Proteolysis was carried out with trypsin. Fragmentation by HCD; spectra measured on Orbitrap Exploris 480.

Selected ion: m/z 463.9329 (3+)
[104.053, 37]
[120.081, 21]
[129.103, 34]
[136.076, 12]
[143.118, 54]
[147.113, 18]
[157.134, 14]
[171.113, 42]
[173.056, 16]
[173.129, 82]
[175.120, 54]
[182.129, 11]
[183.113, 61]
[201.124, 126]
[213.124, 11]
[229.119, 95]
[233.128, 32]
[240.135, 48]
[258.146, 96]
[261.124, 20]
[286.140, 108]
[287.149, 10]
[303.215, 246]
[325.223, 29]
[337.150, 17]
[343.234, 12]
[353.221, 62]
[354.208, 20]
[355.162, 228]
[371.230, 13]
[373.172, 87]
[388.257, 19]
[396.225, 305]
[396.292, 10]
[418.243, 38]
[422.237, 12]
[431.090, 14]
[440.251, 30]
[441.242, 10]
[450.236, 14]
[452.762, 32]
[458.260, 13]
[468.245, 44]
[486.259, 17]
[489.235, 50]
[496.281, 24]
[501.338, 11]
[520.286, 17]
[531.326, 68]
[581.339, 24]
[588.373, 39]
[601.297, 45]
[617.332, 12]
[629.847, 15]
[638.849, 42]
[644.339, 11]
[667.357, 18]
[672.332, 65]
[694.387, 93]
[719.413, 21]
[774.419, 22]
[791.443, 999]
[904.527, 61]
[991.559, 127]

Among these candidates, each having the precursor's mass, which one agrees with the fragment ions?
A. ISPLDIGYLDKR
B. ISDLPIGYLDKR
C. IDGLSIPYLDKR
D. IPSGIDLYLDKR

The answer is C.

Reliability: confident
Ion assignments: immonium Y at 136.08 | internal GL-28 at 143.12 | internal GL at 171.11 | internal DG at 173.06 | y1 at 175.12 | a2 at 201.12 | b2 at 229.12 | internal PY-28 at 233.13 | a3 at 258.15 | internal PY at 261.12 | b3 at 286.14 | y2 at 303.22 | internal GLSI at 371.23 | internal DGLS at 373.17 | y6^2 at 396.23 | y3 at 418.24 | precursor-17^3 at 458.26 | b5-18 at 468.25 | b5 at 486.26 | internal PYLD at 489.24 | y8^2 at 496.28 | y4 at 531.33 | y10^2 at 581.34 | internal PYLDK at 617.33 | y11-18^2 at 629.85 | y11^2 at 638.85 | y5 at 694.39 | y6-17 at 774.42 | y6 at 791.44 | y7 at 904.53 | y8 at 991.56